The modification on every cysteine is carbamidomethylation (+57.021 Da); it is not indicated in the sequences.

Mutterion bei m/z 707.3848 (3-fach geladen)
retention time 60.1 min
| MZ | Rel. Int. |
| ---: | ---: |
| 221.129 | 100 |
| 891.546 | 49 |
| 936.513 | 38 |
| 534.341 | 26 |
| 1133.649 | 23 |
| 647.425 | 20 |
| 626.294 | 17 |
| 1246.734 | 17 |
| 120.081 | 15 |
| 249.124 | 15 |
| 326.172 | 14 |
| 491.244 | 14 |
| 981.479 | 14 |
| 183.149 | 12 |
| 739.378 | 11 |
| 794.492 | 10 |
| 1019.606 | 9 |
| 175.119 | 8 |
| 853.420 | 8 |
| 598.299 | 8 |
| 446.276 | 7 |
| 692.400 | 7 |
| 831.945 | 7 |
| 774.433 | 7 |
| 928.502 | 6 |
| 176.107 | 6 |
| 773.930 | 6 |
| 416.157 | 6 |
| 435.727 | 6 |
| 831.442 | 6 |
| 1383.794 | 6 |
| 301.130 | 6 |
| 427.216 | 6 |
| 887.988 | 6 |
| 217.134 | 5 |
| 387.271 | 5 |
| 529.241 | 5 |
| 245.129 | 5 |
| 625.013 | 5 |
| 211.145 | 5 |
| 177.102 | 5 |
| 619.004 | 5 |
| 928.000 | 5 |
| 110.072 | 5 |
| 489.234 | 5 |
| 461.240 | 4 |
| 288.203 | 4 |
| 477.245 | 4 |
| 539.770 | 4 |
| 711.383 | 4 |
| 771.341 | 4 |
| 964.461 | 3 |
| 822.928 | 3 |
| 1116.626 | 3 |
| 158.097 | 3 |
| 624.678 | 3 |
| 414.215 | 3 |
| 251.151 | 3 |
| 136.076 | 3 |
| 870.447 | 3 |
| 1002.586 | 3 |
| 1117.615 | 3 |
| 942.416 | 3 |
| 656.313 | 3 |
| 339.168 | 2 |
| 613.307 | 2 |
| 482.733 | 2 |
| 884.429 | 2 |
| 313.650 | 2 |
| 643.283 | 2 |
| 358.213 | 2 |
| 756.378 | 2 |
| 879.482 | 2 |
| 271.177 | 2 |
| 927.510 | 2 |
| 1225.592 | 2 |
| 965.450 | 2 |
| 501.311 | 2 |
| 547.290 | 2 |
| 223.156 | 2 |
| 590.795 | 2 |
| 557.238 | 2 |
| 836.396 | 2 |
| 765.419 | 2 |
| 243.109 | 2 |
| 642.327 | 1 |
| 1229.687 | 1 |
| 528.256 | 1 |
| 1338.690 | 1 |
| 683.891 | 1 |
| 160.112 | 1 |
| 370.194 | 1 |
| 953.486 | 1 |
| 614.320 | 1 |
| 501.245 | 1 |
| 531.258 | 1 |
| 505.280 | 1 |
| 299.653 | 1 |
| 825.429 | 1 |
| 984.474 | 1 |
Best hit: TFPLDYHLNQPFIFVLR, 99%
Modifications: none; Formula: C104H150N24O24; Intensity explained: 78%; Bond coverage: 15 of 16; Protein match: Pigment epithelium-derived factor (SERPINF1, P36955); Species: Homo sapiens; Neutral mass: 2119.133 Da; Residues whose order the peaks leave open: T1-F2
Explained peaks: 110.072 imm(H), 120.081 imm(F), 136.076 imm(Y), 175.119 y_1, 183.149 internal PL-CO, 211.145 internal PL, 217.134 internal FP-CO, 221.129 a_2, 223.156 internal HL-CO, 243.109 internal NQ, 245.129 internal FP, 249.124 b_2, 251.151 internal HL, 271.177 y_2-NH3, 288.203 y_2, 301.130 internal YH, 326.172 internal PLD, 358.213 internal FPL, 387.271 y_3, 414.215 internal YHL, 416.157 internal DYH, 446.276 y_7(2+), 489.234 internal PLDY, 505.280 internal PFIF, 528.256 internal YHLN, 529.241 internal LDYH, 534.341 y_4, 624.678 y_15(3+), 625.013 y_15(3+) M+1, 626.294 internal PLDYH, 647.425 y_5, 683.891 y_11-NH3(2+), 692.400 y_11(2+), 739.378 internal PLDYHL, 765.419 y_12-NH3(2+), 773.930 y_12(2+), 774.433 y_12(2+) M+1, 794.492 y_6, 822.928 y_13-NH3(2+), 831.442 y_13(2+), 831.945 y_13(2+) M+1, 879.482 y_14-NH3(2+), 887.988 y_14(2+), 891.546 y_7, 927.510 y_15-H2O(2+), 928.000 y_15-NH3(2+), 928.502 y_15-NH3(2+) M+1, 936.513 y_15(2+), 1002.586 y_8-NH3, 1019.606 y_8, 1116.626 y_9-NH3, 1133.649 y_9, 1246.734 y_10, 1383.794 y_11

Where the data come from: The origin of the sample is Homo sapiens. Precursor fragmentation: HCD.